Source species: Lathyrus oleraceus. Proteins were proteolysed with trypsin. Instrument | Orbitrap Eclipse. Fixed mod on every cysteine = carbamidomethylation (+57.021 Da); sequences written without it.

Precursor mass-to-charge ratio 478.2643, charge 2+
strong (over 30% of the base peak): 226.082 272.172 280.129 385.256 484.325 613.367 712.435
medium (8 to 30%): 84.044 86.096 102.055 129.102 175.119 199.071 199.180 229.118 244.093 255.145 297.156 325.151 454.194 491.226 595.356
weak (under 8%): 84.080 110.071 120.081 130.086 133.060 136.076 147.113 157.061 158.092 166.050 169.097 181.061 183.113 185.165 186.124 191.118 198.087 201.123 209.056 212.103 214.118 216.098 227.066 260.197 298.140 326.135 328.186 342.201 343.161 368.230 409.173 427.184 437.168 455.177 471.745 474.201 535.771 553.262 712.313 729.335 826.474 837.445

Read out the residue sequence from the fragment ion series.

The precursor has m/z 478.2643 and charge 2+, which gives a neutral mass of 954.514 Da.

y series, read from the C-terminus, beginning at water plus a proton (19.018):
y1 175.119: +156.101 = R
y2 272.172: +97.053 = P
y3 385.256: +113.084 = L/I
y4 484.325: +99.069 = V
y5 613.367: +129.042 = E
y6 712.435: +99.068 = V
y7 826.474: +114.039 = N
Last y ion to MH+: 129.05 = E

b ions in order from the N-terminus, measured from a proton (1.007):
b2 244.093: +243.086 = a gap, perhaps D + Q, or E + N, or G + W
b3 343.161: +99.068 = V

ENVEVIPR matches; calculated mass 954.513 Da. The mass differences alone cannot distinguish L from I.

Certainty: very high, 99%
Ions assigned:
- 84.044: imm E-18
- 86.096: imm L/I
- 102.055: a1
- 158.092: y1-17
- 175.119: y1
- 186.124: NV-28 internal
- 201.123: VE-28 internal
- 214.118: NV internal
- 216.098: a2
- 226.082: b2-18
- 227.066: b2-17
- 229.118: VE internal
- 244.093: b2
- 255.145: y2-17
- 272.172: y2
- 325.151: b3-18
- 326.135: b3-17
- 328.186: VEV internal
- 342.201: EVI internal
- 343.161: b3
- 368.230: y3-17
- 385.256: y3
- 454.194: b4-18
- 455.177: b4-17
- 484.325: y4
- 553.262: b5-18
- 595.356: y5-18
- 613.367: y5
- 712.435: y6
- 826.474: y7